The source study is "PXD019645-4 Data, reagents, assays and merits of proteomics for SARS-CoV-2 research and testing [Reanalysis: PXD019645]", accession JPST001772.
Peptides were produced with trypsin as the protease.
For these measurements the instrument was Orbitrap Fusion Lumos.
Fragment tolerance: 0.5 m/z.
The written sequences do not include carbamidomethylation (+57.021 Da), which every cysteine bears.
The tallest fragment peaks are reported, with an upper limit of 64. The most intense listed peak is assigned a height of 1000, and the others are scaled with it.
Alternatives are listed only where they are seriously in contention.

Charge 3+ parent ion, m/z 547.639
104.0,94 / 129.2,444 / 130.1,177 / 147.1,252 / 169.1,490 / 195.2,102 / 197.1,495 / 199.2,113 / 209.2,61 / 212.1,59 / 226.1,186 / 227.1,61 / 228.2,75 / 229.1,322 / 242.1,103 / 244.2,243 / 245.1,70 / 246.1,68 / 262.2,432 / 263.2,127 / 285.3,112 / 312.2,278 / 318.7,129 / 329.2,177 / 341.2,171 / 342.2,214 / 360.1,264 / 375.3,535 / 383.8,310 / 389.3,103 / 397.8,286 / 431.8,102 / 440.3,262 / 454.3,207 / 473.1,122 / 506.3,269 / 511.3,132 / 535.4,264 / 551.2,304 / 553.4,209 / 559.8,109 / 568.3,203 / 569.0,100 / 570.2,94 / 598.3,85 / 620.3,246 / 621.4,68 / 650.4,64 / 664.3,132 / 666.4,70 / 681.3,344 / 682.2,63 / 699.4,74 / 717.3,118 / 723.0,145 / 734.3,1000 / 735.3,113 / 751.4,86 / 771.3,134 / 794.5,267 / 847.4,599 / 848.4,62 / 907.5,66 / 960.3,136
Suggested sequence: unidentified